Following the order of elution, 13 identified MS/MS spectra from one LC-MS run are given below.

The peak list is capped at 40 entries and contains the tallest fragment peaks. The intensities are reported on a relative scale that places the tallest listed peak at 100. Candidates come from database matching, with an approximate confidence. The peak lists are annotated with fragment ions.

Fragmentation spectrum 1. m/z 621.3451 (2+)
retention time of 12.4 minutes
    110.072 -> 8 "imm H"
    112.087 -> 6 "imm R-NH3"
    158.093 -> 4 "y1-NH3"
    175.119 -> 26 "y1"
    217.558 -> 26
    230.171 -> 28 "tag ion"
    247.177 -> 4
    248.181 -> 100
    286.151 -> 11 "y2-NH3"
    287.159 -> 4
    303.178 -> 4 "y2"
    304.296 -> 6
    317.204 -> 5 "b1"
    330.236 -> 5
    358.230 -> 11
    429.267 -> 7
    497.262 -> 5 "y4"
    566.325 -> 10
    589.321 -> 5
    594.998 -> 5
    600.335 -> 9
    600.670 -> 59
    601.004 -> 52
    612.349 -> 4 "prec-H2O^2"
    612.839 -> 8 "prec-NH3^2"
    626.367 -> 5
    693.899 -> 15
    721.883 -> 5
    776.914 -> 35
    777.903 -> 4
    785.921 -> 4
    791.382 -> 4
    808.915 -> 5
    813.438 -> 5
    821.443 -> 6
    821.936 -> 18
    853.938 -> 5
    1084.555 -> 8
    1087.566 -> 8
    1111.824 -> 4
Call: (tmt)-SVLSEGHQR (prob. 90%)
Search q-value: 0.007 | Precursor neutral mass: 1240.676 Da

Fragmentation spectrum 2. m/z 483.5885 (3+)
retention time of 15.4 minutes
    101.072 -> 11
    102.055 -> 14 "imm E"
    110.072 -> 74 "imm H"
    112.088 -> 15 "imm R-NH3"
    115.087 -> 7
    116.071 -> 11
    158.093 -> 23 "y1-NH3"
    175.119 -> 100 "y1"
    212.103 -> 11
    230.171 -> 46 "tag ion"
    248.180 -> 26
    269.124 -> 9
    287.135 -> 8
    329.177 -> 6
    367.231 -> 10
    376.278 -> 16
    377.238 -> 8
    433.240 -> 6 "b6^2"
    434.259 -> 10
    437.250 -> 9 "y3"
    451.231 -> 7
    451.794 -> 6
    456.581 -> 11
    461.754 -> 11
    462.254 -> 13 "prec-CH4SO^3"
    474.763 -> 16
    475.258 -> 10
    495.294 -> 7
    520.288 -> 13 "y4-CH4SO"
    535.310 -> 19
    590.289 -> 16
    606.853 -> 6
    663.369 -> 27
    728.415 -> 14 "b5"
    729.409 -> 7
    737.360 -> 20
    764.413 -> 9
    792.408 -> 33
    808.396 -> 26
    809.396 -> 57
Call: (tmt)-VVEGNHM(ox)VYR (prob. 90%)
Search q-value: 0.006 | Source protein: Cytohesin-2 (Cyth2, P63035) | Precursor neutral mass: 1447.744 Da

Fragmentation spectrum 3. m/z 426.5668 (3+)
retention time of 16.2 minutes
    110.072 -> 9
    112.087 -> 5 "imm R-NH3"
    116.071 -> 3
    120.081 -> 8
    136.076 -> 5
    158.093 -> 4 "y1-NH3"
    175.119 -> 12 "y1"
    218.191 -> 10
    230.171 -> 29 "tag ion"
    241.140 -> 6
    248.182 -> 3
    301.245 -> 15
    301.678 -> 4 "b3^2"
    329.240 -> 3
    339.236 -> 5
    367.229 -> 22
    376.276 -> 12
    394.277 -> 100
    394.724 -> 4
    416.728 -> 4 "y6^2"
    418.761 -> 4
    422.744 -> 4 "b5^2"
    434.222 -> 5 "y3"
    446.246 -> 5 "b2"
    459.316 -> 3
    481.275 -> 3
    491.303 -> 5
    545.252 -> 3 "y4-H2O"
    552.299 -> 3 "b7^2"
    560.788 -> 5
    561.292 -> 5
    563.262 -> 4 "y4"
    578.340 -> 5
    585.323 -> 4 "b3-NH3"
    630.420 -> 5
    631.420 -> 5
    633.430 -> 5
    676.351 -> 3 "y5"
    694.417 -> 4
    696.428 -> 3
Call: (tmt)-TDRLEVC(cam)R (prob. 99%)
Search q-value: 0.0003 | Precursor neutral mass: 1276.679 Da

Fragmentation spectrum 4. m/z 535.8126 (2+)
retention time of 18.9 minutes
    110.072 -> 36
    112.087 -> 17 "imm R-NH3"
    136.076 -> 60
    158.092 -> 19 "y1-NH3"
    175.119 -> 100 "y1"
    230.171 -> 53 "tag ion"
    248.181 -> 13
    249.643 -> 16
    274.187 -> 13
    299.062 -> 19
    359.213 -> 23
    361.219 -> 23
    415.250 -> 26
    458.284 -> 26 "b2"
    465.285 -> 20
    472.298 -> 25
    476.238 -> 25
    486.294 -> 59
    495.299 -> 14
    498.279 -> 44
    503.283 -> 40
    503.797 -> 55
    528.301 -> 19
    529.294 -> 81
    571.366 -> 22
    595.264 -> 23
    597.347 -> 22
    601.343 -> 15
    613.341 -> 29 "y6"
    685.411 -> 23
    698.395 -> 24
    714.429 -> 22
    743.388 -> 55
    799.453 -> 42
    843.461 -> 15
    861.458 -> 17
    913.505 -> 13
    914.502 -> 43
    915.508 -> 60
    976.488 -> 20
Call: (tmt)-IDGPVGQR (prob. 90%)
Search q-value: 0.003 | Source protein: Latent-transforming growth factor beta-binding protein 1 (Ltbp1, Q00918) | Precursor neutral mass: 1069.611 Da

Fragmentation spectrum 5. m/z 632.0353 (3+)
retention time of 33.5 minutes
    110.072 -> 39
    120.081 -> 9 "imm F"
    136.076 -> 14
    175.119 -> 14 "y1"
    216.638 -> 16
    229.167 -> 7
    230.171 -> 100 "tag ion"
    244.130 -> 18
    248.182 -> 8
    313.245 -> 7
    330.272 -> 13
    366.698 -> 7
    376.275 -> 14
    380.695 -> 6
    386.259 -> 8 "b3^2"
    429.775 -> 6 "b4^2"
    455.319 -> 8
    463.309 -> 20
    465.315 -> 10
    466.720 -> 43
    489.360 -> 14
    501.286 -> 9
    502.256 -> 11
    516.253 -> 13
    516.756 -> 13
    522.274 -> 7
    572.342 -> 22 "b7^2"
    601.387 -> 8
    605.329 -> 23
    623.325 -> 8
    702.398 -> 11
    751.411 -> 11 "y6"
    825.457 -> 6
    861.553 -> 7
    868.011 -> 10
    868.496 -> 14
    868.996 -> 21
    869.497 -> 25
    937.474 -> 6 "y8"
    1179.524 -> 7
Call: (tmt)-K(tmt)SPSVADFSTQIR (prob. 90%)
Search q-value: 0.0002 | Source protein: Cullin-associated NEDD8-dissociated protein 2 (Cand2, Q9R0L4) | Precursor neutral mass: 1893.084 Da

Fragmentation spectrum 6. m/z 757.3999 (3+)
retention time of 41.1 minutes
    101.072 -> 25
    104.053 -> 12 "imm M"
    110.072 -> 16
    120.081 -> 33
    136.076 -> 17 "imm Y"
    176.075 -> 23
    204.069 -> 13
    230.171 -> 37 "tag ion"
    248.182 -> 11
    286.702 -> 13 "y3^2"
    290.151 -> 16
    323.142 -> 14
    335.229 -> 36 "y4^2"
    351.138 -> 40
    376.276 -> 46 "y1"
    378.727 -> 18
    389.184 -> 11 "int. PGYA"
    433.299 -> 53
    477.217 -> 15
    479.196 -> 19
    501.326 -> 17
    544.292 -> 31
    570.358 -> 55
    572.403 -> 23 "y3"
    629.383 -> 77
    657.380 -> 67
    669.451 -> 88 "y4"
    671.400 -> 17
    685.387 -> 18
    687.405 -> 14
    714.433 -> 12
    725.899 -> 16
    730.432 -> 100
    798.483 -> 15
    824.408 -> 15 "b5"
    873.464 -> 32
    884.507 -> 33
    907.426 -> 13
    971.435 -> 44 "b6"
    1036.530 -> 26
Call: (tmt)-ESNYTM(ox)PGYALEPPVK(tmt) (prob. 90%)
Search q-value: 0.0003 | Source protein: Deaminated glutathione amidase (Nit1, Q7TQ94) | Precursor neutral mass: 2269.178 Da

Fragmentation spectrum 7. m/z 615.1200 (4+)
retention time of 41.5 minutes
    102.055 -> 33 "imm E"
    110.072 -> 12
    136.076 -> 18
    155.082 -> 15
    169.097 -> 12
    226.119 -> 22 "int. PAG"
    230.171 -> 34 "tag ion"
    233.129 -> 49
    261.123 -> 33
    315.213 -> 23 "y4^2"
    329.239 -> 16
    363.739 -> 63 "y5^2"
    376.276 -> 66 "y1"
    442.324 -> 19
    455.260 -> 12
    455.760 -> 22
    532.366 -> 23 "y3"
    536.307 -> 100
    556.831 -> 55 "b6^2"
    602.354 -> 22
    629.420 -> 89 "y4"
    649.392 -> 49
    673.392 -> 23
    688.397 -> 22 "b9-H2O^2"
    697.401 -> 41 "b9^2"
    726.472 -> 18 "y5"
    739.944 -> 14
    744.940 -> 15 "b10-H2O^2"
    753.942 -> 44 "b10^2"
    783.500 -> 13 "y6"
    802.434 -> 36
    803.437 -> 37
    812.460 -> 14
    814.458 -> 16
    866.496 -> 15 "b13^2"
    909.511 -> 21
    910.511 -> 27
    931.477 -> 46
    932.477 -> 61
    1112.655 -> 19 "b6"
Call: (tmt)-MEK(tmt)PPAPPSLPAGPPGVK(tmt) (prob. 90%)
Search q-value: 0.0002 | Precursor neutral mass: 2456.451 Da

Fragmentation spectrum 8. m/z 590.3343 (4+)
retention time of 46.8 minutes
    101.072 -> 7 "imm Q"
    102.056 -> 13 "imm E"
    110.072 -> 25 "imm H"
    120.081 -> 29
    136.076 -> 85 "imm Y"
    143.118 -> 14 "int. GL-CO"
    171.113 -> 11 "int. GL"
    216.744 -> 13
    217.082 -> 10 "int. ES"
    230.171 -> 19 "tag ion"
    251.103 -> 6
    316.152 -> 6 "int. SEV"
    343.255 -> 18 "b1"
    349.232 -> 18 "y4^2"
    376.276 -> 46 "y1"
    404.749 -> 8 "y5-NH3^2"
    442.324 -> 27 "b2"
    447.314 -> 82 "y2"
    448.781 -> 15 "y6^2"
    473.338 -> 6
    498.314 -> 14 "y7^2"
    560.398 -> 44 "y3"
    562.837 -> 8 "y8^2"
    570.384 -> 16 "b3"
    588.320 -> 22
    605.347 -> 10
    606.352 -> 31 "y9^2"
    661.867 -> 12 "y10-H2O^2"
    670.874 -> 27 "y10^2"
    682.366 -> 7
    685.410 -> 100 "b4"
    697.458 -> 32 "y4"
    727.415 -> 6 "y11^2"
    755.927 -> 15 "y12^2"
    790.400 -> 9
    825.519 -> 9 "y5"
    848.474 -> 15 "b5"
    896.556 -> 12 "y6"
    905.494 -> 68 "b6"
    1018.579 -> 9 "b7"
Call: (tmt)-LVQDYGLESEVAQHLAK(tmt) (prob. 99%)
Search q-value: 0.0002 | Source protein: Glycerol-3-phosphate dehydrogenase, mitochondrial (Gpd2, P35571) | Precursor neutral mass: 2357.308 Da

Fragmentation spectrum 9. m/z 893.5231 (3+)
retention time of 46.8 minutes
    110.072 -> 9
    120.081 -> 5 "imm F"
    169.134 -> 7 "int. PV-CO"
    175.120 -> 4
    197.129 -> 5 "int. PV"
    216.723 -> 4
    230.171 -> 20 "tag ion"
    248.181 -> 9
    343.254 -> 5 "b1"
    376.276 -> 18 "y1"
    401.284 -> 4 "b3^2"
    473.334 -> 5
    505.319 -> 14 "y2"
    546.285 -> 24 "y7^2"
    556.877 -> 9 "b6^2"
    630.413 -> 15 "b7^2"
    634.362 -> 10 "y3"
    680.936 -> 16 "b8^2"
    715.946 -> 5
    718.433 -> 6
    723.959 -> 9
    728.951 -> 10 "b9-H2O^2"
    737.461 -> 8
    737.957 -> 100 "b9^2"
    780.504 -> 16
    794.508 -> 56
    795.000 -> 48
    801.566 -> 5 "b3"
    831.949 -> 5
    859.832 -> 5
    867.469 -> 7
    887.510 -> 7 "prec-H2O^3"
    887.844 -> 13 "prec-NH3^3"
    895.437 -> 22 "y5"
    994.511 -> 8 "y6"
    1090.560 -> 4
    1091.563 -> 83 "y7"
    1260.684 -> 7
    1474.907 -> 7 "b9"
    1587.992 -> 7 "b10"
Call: (tmt)-LTK(tmt)PTLFTNIPVTC(cam)EEK(tmt) (prob. 99%)
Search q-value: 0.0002 | Precursor neutral mass: 2677.547 Da

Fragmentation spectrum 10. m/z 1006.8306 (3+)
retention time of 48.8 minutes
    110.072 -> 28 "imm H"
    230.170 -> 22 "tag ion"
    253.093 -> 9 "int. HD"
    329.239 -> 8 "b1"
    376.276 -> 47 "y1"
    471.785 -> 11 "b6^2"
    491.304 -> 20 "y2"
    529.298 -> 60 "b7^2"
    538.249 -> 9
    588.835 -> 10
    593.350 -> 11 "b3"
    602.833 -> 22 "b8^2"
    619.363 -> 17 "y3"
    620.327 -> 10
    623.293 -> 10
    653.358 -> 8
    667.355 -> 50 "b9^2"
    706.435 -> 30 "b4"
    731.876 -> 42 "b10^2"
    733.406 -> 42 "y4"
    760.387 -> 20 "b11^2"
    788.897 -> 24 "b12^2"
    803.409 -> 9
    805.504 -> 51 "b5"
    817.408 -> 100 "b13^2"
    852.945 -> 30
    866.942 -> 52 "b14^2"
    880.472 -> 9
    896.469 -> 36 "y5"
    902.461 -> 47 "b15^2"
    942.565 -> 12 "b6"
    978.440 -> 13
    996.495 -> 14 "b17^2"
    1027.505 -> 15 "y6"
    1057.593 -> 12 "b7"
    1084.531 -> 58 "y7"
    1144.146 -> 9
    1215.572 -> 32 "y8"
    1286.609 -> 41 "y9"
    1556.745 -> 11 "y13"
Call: (tmt)-VTYLVHDFEEGGGVAMGMYNQDK(tmt) (prob. 99%)
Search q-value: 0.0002 | Precursor neutral mass: 3017.470 Da

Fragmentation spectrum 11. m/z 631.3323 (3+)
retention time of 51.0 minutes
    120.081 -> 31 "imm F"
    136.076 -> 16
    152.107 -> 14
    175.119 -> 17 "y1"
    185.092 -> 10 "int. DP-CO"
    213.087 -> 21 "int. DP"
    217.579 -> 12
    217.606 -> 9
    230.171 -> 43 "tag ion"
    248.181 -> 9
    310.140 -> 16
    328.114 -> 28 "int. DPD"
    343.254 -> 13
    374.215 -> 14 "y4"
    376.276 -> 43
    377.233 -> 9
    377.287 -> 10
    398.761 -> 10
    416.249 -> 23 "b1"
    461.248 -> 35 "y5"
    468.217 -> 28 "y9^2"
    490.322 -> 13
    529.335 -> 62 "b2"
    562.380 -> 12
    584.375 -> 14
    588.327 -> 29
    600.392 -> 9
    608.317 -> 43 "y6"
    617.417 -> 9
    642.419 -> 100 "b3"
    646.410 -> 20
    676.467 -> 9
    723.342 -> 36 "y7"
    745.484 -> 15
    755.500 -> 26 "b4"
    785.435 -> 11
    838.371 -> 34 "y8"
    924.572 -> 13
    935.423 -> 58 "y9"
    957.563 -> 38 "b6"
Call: (tmt)-WLLLSDPDDFSAGAR (prob. 99%)
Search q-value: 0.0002 | Source protein: Dysferlin (Dysf, A0A0G2K7B6) | Precursor neutral mass: 1890.975 Da

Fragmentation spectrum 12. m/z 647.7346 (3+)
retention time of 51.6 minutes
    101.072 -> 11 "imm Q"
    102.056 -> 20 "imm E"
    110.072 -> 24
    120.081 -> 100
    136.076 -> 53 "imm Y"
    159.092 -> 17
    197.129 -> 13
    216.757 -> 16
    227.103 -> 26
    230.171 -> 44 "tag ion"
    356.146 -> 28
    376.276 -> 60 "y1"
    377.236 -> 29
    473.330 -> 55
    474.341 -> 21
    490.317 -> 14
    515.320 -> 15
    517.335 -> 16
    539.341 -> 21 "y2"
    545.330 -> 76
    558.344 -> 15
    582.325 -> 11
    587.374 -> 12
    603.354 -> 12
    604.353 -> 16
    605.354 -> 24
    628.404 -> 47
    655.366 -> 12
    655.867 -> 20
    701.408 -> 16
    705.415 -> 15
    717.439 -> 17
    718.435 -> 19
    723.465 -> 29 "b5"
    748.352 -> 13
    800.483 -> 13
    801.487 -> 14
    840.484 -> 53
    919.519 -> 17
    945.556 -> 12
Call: (tmt)-SPPVIPVLQEIYK(tmt) (prob. 90%)
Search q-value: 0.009 | Precursor neutral mass: 1940.182 Da

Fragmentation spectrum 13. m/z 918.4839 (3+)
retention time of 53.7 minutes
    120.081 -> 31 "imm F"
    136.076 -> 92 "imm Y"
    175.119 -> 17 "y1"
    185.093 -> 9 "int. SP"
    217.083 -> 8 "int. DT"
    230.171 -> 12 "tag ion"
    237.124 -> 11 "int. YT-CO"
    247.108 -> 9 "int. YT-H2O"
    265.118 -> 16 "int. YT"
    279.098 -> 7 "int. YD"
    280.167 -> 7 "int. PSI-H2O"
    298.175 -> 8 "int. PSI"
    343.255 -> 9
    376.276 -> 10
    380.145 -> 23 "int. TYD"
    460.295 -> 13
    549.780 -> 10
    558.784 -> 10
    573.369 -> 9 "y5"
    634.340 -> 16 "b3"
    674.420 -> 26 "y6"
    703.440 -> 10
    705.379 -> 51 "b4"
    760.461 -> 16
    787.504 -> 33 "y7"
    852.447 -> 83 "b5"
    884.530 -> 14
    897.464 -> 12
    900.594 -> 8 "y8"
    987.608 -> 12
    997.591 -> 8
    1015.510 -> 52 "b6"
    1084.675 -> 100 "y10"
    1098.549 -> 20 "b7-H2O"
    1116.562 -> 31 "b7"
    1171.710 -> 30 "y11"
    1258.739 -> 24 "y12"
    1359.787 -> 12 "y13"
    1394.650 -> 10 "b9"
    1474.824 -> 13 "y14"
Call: (tmt)-FEQAFYTYDTSSPSILTLTAIR (prob. 99%)
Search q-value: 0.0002 | Source protein: Nodal modulator 1 (Nomo1, D3ZSA9) | Precursor neutral mass: 2752.430 Da

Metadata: The sample material stems from Rattus norvegicus. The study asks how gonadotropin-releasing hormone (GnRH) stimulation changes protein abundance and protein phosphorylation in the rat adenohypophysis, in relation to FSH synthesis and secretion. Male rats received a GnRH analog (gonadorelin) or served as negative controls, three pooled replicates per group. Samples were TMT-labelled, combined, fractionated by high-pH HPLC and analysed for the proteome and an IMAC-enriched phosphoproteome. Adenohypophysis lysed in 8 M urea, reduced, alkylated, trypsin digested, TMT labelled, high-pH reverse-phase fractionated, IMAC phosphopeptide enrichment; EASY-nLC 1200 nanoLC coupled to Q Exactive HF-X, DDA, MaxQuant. The sample: material: adenohypophysis; multiplexed conditions: negative control and GnRH (gonadorelin) treated. The proteins underwent trypsin digestion. Ion dissociation was performed by HCD.